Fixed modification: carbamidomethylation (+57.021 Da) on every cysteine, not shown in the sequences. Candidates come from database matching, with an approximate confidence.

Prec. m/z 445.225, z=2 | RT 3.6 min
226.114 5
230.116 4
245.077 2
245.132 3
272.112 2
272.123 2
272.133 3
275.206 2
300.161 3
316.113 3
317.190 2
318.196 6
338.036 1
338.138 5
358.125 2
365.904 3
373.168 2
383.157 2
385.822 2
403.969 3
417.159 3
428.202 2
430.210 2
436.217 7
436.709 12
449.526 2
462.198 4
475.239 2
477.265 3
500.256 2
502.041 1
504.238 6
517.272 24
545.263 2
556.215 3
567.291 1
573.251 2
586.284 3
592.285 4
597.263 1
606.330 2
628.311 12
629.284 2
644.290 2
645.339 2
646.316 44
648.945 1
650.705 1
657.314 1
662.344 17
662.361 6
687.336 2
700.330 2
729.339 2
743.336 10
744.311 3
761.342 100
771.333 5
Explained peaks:
317.190 y3 +AAR
517.272 y5 +AE
646.316 y6 +E
761.342 y7 +D
373.168 b3 +KDE
573.251 b5 +AE
644.290 b6 +A
628.311 y6-H2O
629.284 y6-NH3
743.336 y7-H2O
744.311 y7-NH3
436.217 p-H2O^2+
436.709 p-NH3^2+
245.077 int. DE
272.123 int. AEA
316.113 int. DEA
Assignment: KDEAEAAR
Conf.: 0.99
Explained intensity: 64%; Cleavages seen: 5 of 7; From protein: Serine--tRNA ligase (serS, B8GX53); Taxon: Caulobacter vibrioides

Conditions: Organism: Caulobacter vibrioides NA1000. enzyme=trypsin. The mass spectrometer used for acquisition was timsTOF Pro.